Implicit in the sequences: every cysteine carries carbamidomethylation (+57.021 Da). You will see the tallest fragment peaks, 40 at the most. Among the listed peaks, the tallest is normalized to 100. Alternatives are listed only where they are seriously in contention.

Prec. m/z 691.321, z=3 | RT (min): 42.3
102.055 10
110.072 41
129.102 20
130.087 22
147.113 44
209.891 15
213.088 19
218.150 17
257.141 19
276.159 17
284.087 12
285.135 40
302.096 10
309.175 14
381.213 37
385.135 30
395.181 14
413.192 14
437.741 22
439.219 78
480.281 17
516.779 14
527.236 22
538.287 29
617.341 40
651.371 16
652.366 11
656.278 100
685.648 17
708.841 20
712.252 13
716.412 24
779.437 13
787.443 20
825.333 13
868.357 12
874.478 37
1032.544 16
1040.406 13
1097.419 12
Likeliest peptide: HFQNEPDGDGTSAVHVYAK
Probability correct: 99%
Other contenders: -
Elemental formula: C90H130N26O31
Calculated monoisotopic mass: 2070.9395 Da
Intensity explained: 76%
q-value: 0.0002
Observed mass: 2070.941 Da
Stretches of unproven order: H1-F2, P6-D7, G8-D9
Interpreted peaks: b5 656.278, y1 147.113, immonium H 110.072, b2 285.135, y5 617.341, y8 874.478, y3 381.213, internal PDGD 385.135, y6 716.412, y1-NH3 130.087, b4 527.236, y8++ 437.741, y7 787.443, y14++ 708.841, y1-H2O 129.102, a2 257.141, internal PD 213.088, y4 480.281, y2 218.150, parent-NH3+++ 685.648, y10 1032.544, b3 413.192, b3-H2O 395.181, y5++ 309.175, y10++ 516.779, b9 1040.406, b7 868.357, b10 1097.419, immonium E 102.055

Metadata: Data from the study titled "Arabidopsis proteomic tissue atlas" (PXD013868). Origin (species): Arabidopsis thaliana. The sample: strain: Columbia-0; genotype: wild type. Proteolysis was carried out with trypsin. Note that the data were acquired on Q Exactive HF with HCD fragmentation.